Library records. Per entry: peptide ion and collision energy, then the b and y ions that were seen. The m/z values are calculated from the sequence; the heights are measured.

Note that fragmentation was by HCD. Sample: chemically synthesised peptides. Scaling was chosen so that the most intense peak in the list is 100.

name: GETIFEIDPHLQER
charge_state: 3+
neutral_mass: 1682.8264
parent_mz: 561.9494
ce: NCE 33
n|peak_mz|height|ion
1|175.119|5|y1
2|187.071|24|b2
3|288.119|23|b3
4|304.162|3|y2
5|341.685|21|y5^2
6|390.212|100|y6^2
7|401.203|2|b4
8|432.220|9|y3
9|447.725|7|y7^2
10|504.267|15|y8^2
11|545.304|21|y4
12|568.788|11|y9^2
13|642.323|47|y10^2
14|682.363|8|y5
15|698.865|4|y11^2
16|749.388|2|y12^2
17|779.416|55|y6
18|894.443|15|y7
19|1007.527|9|y8
20|1136.569|4|y9
21|1283.638|3|y10

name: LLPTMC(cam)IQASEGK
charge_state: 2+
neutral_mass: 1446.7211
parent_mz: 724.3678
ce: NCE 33
n|peak_mz|height|ion
1|147.113|9|y1
2|204.134|19|y2
3|227.175|14|b2
4|333.177|5|y3
5|420.209|16|y4
6|446.713|1|y8^2
7|491.246|19|y5
8|512.234|5|y9^2
9|562.757|2|y10^2
10|611.284|100|y11^2
11|619.305|19|y6
12|667.826|3|y12^2
13|732.389|18|y7
14|892.419|36|y8
15|1023.460|43|y9
16|1124.507|33|y10
17|1221.560|37|y11

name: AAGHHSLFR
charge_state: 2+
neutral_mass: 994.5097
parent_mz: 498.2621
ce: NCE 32
n|peak_mz|height|ion
1|143.081|6|b2
2|175.119|18|y1
3|200.103|1|b3
4|322.187|5|y2
5|330.185|15|y5^2
6|337.162|22|b4
7|398.714|34|y6^2
8|427.225|28|y7^2
9|435.271|7|y3
10|462.744|25|y8^2
11|474.221|9|b5
12|522.303|55|y4
13|561.253|3|b6
14|659.362|100|y5
15|674.337|3|b7
16|796.421|6|y6
17|821.405|3|b8
18|853.443|15|y7
19|924.480|2|y8

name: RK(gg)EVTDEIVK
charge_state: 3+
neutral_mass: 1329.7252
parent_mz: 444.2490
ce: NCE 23
n|peak_mz|height|ion
1|147.113|13|y1
2|200.127|2|b2^2
3|246.181|7|y2
4|264.648|19|b3^2
5|302.171|3|y5^2
6|314.182|36|b4^2
7|352.695|28|y6^2
8|359.265|5|y3
9|364.706|28|b5^2
10|399.246|2|b2
11|402.229|6|y7^2
12|422.220|9|b6^2
13|486.741|8|b7^2
14|488.308|16|y4
15|528.289|27|b3
16|543.283|9|b8^2
17|592.817|3|b9^2
18|603.335|64|y5
19|627.357|23|b4
20|704.383|100|y6
21|728.405|3|b5
22|803.451|12|y7
23|843.432|2|b6
24|932.494|1|y8
25|972.474|4|b7
26|1085.559|1|b8

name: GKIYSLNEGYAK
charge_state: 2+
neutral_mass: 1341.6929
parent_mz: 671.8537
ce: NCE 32
n|peak_mz|height|ion
1|147.113|12|y1
2|186.124|100|b2
3|218.150|12|y2
4|299.208|45|b3
5|381.213|7|y3
6|438.235|25|y4
7|462.271|10|b4
8|567.277|11|y5
9|643.343|3|y11^2
10|662.387|4|b6
11|681.320|20|y6
12|794.404|15|y7
13|881.436|52|y8
14|962.494|2|b9
15|1044.500|81|y9
16|1125.557|1|b10
17|1157.584|38|y10
18|1196.595|2|b11